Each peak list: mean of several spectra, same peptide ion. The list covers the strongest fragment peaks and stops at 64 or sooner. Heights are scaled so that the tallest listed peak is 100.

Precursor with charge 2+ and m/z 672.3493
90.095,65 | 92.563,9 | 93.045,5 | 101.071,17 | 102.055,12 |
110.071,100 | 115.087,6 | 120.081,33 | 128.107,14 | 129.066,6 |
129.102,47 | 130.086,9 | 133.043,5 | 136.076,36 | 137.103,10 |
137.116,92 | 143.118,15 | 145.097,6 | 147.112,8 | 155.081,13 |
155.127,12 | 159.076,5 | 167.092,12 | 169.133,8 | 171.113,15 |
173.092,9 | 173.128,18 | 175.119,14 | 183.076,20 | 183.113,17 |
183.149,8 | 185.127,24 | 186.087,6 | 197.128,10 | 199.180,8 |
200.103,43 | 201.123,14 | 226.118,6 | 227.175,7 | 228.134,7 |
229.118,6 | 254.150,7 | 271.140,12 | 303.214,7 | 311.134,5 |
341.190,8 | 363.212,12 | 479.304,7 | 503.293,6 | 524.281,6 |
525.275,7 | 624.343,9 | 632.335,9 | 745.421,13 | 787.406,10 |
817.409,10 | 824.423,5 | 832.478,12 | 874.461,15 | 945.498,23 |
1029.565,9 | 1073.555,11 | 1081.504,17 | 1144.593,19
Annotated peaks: 101.071: Q immonium, 102.055: E immonium, 129.102: y1-H2O, 130.086: y1-NH3, 147.112: y1, 183.076: b2-NH3, 200.103: b2, 271.140: b3, 303.214: y2, 503.293: y4, 632.335: y5, 745.421: y6, 874.461: y7, 945.498: y8, 1073.555: y9, 1144.593: y10
Top candidate: AQAQAEIEAERK
Chance of being right: 99%
Mods: none
Chemical formula: C55H94N18O21
Theoretical neutral mass: 1342.6841 Da
Share of listed intensity explained: 27%

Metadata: Sample from Escherichia coli. Fragmentation technique: HCD.